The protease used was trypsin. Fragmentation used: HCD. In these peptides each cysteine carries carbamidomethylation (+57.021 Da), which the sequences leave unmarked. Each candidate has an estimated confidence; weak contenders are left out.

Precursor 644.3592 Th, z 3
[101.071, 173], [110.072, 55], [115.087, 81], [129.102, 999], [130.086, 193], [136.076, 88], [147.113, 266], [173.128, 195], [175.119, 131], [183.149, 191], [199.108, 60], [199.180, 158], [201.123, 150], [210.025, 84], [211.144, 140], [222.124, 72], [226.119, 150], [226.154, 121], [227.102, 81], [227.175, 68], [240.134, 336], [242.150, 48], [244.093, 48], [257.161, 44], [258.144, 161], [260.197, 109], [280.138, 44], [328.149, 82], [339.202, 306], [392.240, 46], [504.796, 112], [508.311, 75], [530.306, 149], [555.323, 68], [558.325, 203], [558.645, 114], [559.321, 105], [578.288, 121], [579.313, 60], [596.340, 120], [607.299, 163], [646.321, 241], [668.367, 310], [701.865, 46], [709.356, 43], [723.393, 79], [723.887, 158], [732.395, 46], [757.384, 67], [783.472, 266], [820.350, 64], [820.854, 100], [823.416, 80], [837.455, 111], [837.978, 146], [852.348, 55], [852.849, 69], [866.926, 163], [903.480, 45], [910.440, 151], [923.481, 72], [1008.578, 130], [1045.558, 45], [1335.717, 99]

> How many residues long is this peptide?
Peptide length = 17 residues.

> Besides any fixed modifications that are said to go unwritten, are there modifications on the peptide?
No, none to report.

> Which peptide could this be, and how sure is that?
#1 KEPIQPETPQPKPSVQK [very strong]

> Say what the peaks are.
immonium Q	101.071
y1-H2O	129.102
y1-NH3	130.086
y1	147.113
b2-H2O	240.134
y2-H2O	257.161
b2	258.144
internal PET	328.149
internal PIQ	339.202
y7(2+)	392.240
y9(2+)	504.796
y10(2+)	555.323
y5	558.325
y15(3+)	558.645
b5-NH3	579.313
b5	596.340
y12(2+)	668.367
y13-H2O(2+)	723.393
y13-NH3(2+)	723.887
y13(2+)	732.395
y7	783.472
b8	923.481
y9	1008.578
y12	1335.717